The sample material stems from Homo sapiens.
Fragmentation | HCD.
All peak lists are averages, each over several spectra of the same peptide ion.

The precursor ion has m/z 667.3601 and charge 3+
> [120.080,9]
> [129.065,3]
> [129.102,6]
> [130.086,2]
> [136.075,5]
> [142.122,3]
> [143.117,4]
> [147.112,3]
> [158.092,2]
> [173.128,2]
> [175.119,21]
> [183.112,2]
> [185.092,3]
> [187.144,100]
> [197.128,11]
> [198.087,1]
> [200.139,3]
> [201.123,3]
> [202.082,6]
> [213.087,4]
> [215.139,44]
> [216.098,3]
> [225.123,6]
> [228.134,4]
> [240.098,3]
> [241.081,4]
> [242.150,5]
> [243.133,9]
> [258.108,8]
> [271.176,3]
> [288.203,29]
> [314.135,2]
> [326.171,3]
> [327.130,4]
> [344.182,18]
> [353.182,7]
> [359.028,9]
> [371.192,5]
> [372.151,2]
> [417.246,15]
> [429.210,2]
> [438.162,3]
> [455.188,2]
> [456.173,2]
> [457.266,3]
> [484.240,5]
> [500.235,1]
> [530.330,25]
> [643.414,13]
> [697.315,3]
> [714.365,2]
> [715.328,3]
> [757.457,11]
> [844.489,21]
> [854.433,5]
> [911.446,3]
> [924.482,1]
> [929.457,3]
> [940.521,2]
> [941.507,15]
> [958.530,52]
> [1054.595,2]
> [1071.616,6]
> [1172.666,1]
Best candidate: TIEIQENTLNSNLLEIR (confidence 99%)
Mods: none; Formula: C85H146N24O31; Calculated mass: 1999.0586 Da; Backbone bonds with an ion: 14 of 16; Protein match: Desmoglein-1 (DSG1, Q02413); Residues: 275-291; Organism: Homo sapiens; Residues the ladder does not order: T1-I2, Q5-E6
Ions assigned: y1 (175.119) | y2 (288.203) | y3 (417.246) | y4 (530.330) | y5 (643.414) | y6 (757.457) | y7 (844.489) | y8 (958.530) | y9 (1071.616) | y10 (1172.666) | b2 (215.139) | b3 (344.182) | b4 (457.266) | b6 (714.365) | b8 (929.457) | y1-NH3 (158.092) | y2-NH3 (271.176) | y8-H2O (940.521) | y8-NH3 (941.507) | y9-NH3 (1054.595) | b2-H2O (197.128) | b3-H2O (326.171) | b8-H2O (911.446) | a2 (187.144) | internal NT-H2O (198.087) | internal LN-CO (200.139) | internal NS (202.082) | internal NT (216.098) | internal IE-H2O (225.123) | internal LN (228.134) | internal QE-H2O (240.098) | internal IQ (242.150) | internal IE (243.133) | internal QE (258.108) | internal EIQ-H2O (353.182) | internal EIQ (371.192) | internal QEN (372.151) | internal LNSN (429.210) | internal EIQE (500.235)